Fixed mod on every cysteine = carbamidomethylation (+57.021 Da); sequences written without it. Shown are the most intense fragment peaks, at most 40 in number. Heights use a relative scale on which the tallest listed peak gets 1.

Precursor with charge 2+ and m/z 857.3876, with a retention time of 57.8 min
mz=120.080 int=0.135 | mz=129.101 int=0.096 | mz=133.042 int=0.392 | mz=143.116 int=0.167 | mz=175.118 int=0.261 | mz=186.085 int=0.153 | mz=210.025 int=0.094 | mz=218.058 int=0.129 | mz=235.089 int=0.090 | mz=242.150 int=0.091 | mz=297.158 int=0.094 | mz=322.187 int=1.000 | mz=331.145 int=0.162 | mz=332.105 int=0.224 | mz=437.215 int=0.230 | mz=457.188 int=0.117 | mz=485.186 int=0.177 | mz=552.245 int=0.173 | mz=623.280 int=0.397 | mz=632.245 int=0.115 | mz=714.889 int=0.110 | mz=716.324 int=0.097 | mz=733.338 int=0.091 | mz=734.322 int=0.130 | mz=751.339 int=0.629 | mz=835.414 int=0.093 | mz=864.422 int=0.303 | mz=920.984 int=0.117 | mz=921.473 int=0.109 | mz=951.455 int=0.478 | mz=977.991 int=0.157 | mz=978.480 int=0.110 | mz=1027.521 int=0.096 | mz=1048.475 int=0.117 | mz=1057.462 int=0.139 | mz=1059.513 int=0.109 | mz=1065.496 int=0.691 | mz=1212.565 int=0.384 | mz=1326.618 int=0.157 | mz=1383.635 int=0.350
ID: GLCGNFNSIQADDFR [99%]
PTMs: only the fixed ones
Calculated monoisotopic mass: 1712.7577 Da
Explained intensity: 77%
Backbone bonds with an ion: 12 of 14
Source protein: Mucin-5AC (MUC5AC, P98088)
Location: 569-583
Protein's organism: Homo sapiens
Measured neutral mass: 1712.761 Da
Specificity: one end was not made by the enzyme
Order taken from the database: G1-C3
Ion assignments:
mz=120.080 int=0.135 immonium F | mz=129.101 int=0.096 ? | mz=133.042 int=0.392 immonium C(cam) | mz=143.116 int=0.167 a2 | mz=175.118 int=0.261 y1 | mz=186.085 int=0.153 ? | mz=210.025 int=0.094 ? | mz=218.058 int=0.129 internal CG | mz=235.089 int=0.090 ? | mz=242.150 int=0.091 internal IQ | mz=297.158 int=0.094 ? | mz=322.187 int=1.000 y2 | mz=331.145 int=0.162 b3 | mz=332.105 int=0.224 internal CGN | mz=437.215 int=0.230 y3 | mz=457.188 int=0.117 ? | mz=485.186 int=0.177 b5-NH3 | mz=552.245 int=0.173 y4 | mz=623.280 int=0.397 y5 | mz=632.245 int=0.115 b6-NH3 | mz=714.889 int=0.110 ? | mz=716.324 int=0.097 ? | mz=733.338 int=0.091 ? | mz=734.322 int=0.130 ? | mz=751.339 int=0.629 y6 | mz=835.414 int=0.093 ? | mz=864.422 int=0.303 y7 | mz=920.984 int=0.117 ? | mz=921.473 int=0.109 ? | mz=951.455 int=0.478 y8 | mz=977.991 int=0.157 ? | mz=978.480 int=0.110 ? | mz=1027.521 int=0.096 ? | mz=1048.475 int=0.117 y9-NH3 | mz=1057.462 int=0.139 ? | mz=1059.513 int=0.109 ? | mz=1065.496 int=0.691 y9 | mz=1212.565 int=0.384 y10 | mz=1326.618 int=0.157 y11 | mz=1383.635 int=0.350 y12

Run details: The sample was prepared from Homo sapiens. Proteins were subjected to digestion with trypsin. MS instrument: Orbitrap Eclipse | fragmentation: HCD.